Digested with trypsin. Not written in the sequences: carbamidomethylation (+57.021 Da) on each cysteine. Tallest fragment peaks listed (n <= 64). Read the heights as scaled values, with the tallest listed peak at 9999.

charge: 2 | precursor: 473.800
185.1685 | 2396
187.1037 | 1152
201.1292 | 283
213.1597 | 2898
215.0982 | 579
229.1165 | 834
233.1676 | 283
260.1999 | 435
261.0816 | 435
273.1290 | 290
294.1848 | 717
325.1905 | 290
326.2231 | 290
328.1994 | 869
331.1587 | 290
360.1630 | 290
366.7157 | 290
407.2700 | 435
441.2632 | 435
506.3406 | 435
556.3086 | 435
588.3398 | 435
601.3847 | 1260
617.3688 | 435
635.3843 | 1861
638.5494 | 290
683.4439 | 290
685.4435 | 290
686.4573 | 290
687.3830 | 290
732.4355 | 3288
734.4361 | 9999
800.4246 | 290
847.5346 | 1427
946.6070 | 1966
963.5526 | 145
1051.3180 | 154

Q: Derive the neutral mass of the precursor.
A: Mass (neutral) 945.585 Da, computed as (m/z − 1.00728) × 2.

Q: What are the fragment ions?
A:
y2 +FK: 294.1848
y3 +L: 407.2700
y4 +V: 506.3406
y5 +E: 635.3843
y6 +V: 734.4361
y7 +I: 847.5346
b2 +VI: 213.1597
b4 +VE: 441.2632
y5-H2O: 617.3688
a2: 185.1685
parent: 946.6070
int VE-CO: 201.1292
int VE: 229.1165

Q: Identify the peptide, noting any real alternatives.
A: VIVEVLFK
Match confidence: 99%

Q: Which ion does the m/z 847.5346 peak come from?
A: The ion at m/z 847.5346 is y7, corresponding to the last 7 residues (IVEVLFK), charge 1+.